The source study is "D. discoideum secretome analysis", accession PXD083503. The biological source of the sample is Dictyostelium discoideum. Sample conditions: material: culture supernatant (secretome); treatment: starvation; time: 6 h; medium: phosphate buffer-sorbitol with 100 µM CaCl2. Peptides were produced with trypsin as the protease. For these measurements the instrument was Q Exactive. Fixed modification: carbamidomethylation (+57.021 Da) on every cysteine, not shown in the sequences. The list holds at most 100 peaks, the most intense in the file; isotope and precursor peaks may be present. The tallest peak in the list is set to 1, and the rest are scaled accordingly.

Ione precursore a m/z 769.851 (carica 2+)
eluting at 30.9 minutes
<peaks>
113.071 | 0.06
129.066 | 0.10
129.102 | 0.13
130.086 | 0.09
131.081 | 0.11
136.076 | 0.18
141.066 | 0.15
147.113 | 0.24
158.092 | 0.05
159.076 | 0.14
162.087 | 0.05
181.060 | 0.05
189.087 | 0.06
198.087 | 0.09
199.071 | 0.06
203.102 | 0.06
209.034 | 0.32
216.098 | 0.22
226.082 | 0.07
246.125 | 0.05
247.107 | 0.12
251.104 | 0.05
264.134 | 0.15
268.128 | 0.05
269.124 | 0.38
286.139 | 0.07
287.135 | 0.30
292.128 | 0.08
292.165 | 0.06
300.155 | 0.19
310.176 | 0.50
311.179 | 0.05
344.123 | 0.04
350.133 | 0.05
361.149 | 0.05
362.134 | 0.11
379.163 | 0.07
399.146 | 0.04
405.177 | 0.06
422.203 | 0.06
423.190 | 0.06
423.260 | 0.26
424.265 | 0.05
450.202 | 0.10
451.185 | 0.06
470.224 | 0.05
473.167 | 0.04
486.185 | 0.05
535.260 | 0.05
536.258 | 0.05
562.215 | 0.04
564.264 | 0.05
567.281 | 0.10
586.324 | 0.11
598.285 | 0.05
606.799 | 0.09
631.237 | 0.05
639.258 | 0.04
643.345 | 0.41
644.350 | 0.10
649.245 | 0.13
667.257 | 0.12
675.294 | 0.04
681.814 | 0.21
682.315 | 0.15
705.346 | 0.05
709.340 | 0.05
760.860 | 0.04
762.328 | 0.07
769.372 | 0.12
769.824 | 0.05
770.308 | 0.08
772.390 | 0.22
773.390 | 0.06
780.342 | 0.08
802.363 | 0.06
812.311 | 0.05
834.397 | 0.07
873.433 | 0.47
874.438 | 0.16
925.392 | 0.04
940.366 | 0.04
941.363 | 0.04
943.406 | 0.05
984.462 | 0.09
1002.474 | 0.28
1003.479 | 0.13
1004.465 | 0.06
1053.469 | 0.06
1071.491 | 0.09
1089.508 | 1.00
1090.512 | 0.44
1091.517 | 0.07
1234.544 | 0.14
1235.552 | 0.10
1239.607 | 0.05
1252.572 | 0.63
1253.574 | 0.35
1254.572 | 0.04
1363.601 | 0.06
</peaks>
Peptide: ASQYSETEGYIYK
Posterior probability: 99%
Modifications: none
Chemical formula: C69H99N15O25
Cleavages seen: 11 of 12
Protein: Carbohydrate-binding domain-containing protein (DDB_G0291324, Q54EU8)
Residues: 179-191
Species: Dictyostelium discoideum
Order not fixed by the main ion series: A1-S2
Annotated peaks: 1089.508: y9+ | 1252.572: y10+ | 310.176: y2+ | 873.433: y7+ | 1090.512: y9+ M+1 | 643.345: y5+ | 269.124: b3-H2O+ | 1253.574: y10+ M+1 | 287.135: b3+ | 1002.474: y8+ | 423.260: y3+ | 147.113: y1+ | 216.098: internal SQ | 772.390: y6+ | 681.814: y11-H2O++ | 136.076: Y immonium | 874.438: y7+ M+1 | 264.134: internal QY-CO | 141.066: b2-H2O+ | 682.315: y11-H2O++ M+1 | 159.076: b2+ | 1003.479: y8+ M+1 | 129.102: y1-H2O+ | 649.245: b6-NH3+ | 586.324: y4+ | 131.081: a2+ | 450.202: b4+ | 644.350: y5+ M+1 | 130.086: y1-NH3+ | 1071.491: y9-H2O+ | 984.462: y8-H2O+ | 198.087: internal SQ-H2O | 292.128: internal QY | 379.163: internal SQY | 1091.517: y9+ M+2 | 451.185: internal TEGY | 1363.601: y11-NH3+ | 292.165: y2-H2O+ | 422.203: a4+ | 773.390: y6+ M+1 | 424.265: y3+ M+1 | 361.149: internal SQY-H2O | 251.104: internal YS | 311.179: y2+ M+1 | 350.133: internal EGY | 1254.572: y10+ M+2